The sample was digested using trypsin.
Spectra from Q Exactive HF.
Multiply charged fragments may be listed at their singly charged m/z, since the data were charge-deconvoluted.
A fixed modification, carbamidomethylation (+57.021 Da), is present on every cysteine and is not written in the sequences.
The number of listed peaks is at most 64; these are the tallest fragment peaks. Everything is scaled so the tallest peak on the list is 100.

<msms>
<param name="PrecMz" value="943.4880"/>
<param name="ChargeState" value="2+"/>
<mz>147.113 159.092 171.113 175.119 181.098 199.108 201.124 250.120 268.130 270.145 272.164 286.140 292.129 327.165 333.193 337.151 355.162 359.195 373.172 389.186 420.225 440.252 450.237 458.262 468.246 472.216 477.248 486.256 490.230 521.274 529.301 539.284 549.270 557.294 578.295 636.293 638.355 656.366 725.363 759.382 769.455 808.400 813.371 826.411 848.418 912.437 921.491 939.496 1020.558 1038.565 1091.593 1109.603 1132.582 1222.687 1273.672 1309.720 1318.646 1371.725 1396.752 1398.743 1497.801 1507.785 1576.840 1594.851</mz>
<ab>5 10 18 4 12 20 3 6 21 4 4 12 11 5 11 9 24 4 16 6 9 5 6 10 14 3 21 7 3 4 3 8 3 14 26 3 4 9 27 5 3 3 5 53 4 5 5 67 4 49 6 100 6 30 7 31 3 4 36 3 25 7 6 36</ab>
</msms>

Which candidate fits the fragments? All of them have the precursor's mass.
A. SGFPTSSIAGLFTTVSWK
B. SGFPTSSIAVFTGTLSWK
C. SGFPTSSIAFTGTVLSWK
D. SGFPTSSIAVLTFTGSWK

Candidate D. The number of matched b and y ions is 14 for A, 15 for B, 14 for C and 19 for D.

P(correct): 99%
Marked peaks:
- 147.113: y1+ +K
- 333.193: y2+ +W
- 420.225: y3+ +S
- 477.248: y4+ +G
- 578.295: y5+ +T
- 725.363: y6+ +F
- 826.411: y7+ +T
- 939.496: y8+ +L
- 1038.565: y9+ +V
- 1109.603: y10+ +A
- 1222.687: y11+ +I
- 1309.720: y12+ +S
- 1396.752: y13+ +S
- 1497.801: y14+ +T
- 1594.851: y15+ +P
- 292.129: b3+ +SGF
- 389.186: b4+ +P
- 490.230: b5+ +T
- 848.418: b9+
- 808.400: y7-H2O+
- 921.491: y8-H2O+
- 1020.558: y9-H2O+
- 1091.593: y10-H2O+
- 1576.840: y15-H2O+
- 472.216: b5-H2O+
- 171.113: internal AV
- 181.098: internal PT-H2O
- 199.108: internal PT
- 201.124: internal SI
- 268.130: internal PTS-H2O
- 272.164: internal SIA
- 286.140: internal PTS
- 359.195: internal SSIA
- 373.172: internal PTSS
- 486.256: internal PTSSI
- 557.294: internal PTSSIA
- 159.092: W immonium